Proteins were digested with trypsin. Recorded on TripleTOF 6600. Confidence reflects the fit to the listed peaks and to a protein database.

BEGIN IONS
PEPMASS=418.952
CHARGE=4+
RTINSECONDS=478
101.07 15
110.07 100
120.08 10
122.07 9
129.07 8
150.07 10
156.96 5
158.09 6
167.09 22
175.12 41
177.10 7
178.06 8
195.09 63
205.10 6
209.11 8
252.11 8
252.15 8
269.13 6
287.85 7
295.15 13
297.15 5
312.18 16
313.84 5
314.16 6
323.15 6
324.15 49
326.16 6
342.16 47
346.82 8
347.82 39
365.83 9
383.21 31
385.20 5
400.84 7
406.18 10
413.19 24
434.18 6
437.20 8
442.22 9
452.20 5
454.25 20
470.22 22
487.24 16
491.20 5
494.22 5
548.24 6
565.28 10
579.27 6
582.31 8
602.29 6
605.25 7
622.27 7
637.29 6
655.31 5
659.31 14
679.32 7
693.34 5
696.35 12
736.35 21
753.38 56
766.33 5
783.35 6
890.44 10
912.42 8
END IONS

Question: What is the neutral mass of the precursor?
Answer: Taking the proton mass 1.00728 off the m/z and then multiplying by 4 gives 1671.779 Da.

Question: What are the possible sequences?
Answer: HGFAGQGAGHGNQAAHR - 0.99

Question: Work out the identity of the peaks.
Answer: immonium Q at 101.07 | immonium H at 110.07 | immonium F at 120.08 | internal AG at 129.07 | y(1)-NH3+ at 158.09 | a(2)+ at 167.09 | y(1)+ at 175.12 | internal GF-CO at 177.10 | b(2)+ at 195.09 | internal GF at 205.10 | internal GHG at 252.11 | y(2)-NH3+ at 295.15 | y(2)+ at 312.18 | a(3)+ at 314.16 | internal GAGH at 323.15 | b(3)-H2O+ at 324.15 | b(3)+ at 342.16 | y(3)+ at 383.21 | b(4)+ at 413.19 | y(8)-NH3++ at 437.20 | a(5)+ at 442.22 | b(5)-H2O+ at 452.20 | y(4)+ at 454.25 | b(5)+ at 470.22 | y(5)-NH3+ at 565.28 | y(5)+ at 582.31 | y(12)++ at 602.29 | b(7)-H2O+ at 637.29 | b(7)+ at 655.31 | y(6)-NH3+ at 679.32 | y(6)+ at 696.35 | y(7)-NH3+ at 736.35 | y(7)+ at 753.38 | b(9)-NH3+ at 766.33 | b(9)+ at 783.35 | y(8)+ at 890.44

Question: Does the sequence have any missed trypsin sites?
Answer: Count: 0.

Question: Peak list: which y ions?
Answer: y1, y2, y3, y4, y5, y6, y7, y8 and y12.

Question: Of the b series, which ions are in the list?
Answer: b2, b3, b4, b5, b7 and b9.